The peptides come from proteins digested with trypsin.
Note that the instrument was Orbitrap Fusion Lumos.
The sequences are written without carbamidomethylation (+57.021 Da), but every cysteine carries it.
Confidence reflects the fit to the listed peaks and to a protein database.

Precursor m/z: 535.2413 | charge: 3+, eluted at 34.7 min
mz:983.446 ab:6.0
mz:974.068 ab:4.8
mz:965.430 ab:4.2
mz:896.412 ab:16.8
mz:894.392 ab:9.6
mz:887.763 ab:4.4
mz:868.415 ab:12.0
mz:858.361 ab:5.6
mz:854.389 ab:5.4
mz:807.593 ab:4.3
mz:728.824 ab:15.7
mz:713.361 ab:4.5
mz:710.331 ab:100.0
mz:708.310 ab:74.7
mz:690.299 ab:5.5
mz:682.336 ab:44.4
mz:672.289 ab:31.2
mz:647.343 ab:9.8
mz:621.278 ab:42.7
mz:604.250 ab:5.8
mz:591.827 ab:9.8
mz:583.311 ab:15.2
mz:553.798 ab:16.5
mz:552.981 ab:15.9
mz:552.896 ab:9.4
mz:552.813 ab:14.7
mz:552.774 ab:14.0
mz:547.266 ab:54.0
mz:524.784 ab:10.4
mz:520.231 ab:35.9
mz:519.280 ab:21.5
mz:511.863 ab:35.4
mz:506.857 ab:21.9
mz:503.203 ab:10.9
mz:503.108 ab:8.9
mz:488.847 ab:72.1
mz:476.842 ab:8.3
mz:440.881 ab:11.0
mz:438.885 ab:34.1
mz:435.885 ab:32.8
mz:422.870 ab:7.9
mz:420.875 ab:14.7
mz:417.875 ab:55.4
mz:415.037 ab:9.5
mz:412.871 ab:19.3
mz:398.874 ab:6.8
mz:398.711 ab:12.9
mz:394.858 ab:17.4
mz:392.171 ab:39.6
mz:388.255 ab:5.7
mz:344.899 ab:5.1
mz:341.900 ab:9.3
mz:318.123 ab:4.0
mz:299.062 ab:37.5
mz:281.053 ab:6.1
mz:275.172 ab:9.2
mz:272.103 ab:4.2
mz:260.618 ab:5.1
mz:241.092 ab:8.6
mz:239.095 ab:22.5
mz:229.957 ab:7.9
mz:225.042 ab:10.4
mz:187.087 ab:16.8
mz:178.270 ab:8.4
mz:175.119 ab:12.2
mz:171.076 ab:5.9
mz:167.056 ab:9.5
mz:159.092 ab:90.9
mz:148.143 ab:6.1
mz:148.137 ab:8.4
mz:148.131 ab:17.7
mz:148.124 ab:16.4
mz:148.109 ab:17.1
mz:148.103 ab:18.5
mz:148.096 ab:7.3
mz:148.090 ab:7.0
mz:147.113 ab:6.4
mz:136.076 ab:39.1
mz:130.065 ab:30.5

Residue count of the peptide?
It has 13 residues.

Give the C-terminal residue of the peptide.
R (arginine).

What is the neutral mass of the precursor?
Result 1602.702 Da; calc: (m/z − 1.00728) × 3.

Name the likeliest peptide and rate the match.
RTMTGYWSTQGCR
Conf.: secure

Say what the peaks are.
| m/z | ion |
|---|---|
| 136.076 | Imm-Y |
| 159.092 | Imm-W |
| 175.119 | y1 |
| 260.618 | y4^2 |
| 318.123 | y2-NH3 |
| 392.171 | y3 |
| 503.203 | y4-NH3 |
| 520.231 | y4 |
| 547.266 | b5 |
| 604.250 | y5-NH3 |
| 621.278 | y5 |
| 682.336 | a6 |
| 690.299 | y6-H2O |
| 708.310 | y6 |
| 710.331 | b6 |
| 868.415 | a7 |
| 894.392 | y7 |
| 896.412 | b7 |
| 965.430 | b8-H2O |
| 983.446 | b8 |

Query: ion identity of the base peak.
The peak at m/z 710.331 belongs to b6, i.e. the first 6 residues (RTMTGY), charge 1+.